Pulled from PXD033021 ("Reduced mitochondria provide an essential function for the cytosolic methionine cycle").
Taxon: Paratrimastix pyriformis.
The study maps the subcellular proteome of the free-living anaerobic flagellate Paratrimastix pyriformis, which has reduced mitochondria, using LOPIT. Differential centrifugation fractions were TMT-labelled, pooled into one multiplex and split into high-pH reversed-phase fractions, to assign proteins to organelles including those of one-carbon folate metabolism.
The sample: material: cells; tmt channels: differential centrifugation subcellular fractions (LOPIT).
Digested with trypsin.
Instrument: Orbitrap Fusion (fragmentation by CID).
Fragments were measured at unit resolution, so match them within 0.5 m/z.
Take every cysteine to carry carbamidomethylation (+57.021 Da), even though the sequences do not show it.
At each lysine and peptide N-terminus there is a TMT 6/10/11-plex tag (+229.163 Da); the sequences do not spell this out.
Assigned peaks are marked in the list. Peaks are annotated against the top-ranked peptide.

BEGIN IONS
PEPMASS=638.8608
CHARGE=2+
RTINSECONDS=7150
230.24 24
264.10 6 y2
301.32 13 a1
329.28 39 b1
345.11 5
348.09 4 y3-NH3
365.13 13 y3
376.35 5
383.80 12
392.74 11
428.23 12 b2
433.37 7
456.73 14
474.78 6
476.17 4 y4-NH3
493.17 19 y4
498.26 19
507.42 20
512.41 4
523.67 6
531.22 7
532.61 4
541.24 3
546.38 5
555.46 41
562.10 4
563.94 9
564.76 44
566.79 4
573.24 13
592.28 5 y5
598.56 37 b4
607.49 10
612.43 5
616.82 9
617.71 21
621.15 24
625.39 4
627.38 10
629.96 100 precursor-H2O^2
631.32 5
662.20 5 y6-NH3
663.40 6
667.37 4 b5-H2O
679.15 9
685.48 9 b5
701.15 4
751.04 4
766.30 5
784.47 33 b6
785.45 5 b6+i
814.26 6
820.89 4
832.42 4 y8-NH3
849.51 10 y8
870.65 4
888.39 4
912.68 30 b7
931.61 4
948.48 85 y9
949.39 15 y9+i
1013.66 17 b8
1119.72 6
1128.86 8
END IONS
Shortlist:
1. VVGLSVQTNM - secure
Elemental formula: C52[13C]4H98N13[15N]O17S | Precursor error: +0.8 ppm | Bonds covered: 7 of 9 | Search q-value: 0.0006 | Protein match: Purine nucleoside phosphorylase (PAPYR_1748, A0ABQ8UR69) | Measured neutral mass: 1275.707 Da | Order taken from the database: G3-L4, N9-M10